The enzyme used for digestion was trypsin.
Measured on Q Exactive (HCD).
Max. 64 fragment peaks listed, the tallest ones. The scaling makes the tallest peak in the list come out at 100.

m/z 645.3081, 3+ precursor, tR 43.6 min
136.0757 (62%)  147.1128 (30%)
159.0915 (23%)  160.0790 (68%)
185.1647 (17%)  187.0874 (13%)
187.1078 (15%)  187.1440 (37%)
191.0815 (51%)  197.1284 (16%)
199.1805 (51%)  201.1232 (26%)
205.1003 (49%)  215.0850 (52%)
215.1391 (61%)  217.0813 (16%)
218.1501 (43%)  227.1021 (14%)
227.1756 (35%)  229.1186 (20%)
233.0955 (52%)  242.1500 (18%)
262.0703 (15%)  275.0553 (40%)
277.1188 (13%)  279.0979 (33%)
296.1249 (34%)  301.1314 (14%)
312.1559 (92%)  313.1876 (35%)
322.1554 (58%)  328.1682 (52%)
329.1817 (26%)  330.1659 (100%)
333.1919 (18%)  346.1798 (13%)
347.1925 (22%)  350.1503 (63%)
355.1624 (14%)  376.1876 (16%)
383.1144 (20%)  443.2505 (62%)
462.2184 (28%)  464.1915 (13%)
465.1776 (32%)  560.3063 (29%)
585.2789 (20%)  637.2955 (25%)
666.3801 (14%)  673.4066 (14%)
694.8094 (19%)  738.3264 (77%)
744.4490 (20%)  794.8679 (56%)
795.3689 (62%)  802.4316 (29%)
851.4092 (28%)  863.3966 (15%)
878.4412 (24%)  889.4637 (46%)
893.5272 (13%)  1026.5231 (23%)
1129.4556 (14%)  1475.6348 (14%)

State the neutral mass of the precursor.
1932.902 Da = 3 × (m/z − 1.00728).

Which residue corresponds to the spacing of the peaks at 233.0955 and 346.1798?
With a residue mass of 113.0841, leucine or isoleucine (L/I) matches the gap of 113.0843.

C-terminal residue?
Lysine, written K.

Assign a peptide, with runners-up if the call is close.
{"MTIISDSC(cam)HSGGLIDEAK": "99%"}

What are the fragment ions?
147.1128 (y1), 218.1501 (y2), 347.1925 (y3), 462.2184 (y4), 802.4316 (y8), 889.4637 (y9), 1026.5231 (y10), 637.2955 (y12²⁺), 694.8094 (y13²⁺), 1475.6348 (y14), 738.3264 (y14²⁺), 794.8679 (y15²⁺), 851.4092 (y16²⁺), 233.0955 (b2), 346.1798 (b3), 201.1232 (y2-NH3), 329.1817 (y3-H2O), 330.1659 (y3-NH3), 215.0850 (b2-H2O), 328.1682 (b3-H2O), 205.1003 (a2), 795.3689 (y15²⁺+i)

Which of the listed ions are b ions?
b2 and b3.

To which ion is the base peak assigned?
Assignment for m/z 330.1659: y3-NH3, i.e. the last 3 residues (EAK), charge 1+ after loss of ammonia.